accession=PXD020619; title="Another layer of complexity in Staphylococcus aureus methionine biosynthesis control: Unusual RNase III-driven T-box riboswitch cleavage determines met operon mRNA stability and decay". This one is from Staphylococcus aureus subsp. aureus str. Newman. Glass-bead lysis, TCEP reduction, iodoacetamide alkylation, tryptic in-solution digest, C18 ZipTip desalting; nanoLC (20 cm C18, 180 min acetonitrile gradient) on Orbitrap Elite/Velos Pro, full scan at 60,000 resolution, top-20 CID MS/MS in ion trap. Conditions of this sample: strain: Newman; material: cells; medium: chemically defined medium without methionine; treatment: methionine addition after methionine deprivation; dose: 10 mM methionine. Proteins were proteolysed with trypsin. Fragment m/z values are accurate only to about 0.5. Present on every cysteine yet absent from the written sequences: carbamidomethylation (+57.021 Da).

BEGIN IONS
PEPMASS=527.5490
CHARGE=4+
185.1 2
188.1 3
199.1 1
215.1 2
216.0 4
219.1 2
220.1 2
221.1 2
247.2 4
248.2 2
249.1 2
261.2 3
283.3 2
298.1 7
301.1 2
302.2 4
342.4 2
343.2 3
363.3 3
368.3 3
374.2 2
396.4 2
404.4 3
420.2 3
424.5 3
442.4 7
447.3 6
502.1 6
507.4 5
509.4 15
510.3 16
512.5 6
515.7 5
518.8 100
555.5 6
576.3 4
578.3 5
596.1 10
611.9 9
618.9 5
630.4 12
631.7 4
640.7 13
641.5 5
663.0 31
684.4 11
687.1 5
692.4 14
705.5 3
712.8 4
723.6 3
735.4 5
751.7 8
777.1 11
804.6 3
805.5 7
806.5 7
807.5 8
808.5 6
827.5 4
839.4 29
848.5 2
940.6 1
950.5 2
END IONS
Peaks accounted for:
343.2	y3
368.3	b6 2+
442.4	y4
507.4	b4
518.8	b13 3+
555.5	y5
630.4	y11 2+
663.0	b11 2+
684.4	y6
687.1	y12 2+
735.4	b6
751.7	y13 2+
777.1	b13 2+
848.5	b7
Suggested sequence: HLQQVELPK[Label:13C(6)15N(2)]NEVEIVSTK[Label:13C(6)15N(2)]
Estimated confidence: 99%
Other possibilities: none in contention
Mods: a heavy SILAC label on K9 and a heavy SILAC label on K18
Chemical formula: C80[13C]12H155N21[15N]4O30
Error: +0.6 ppm
Backbone bonds with an ion: 9 of 17
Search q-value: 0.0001
Protein match: Carbamoyl phosphate synthase small chain (carA, P63729)
Residues: 145-162
Observed mass: 2106.167 Da
Residues the ladder does not order: H1-Q4, P8-E11, S16-K18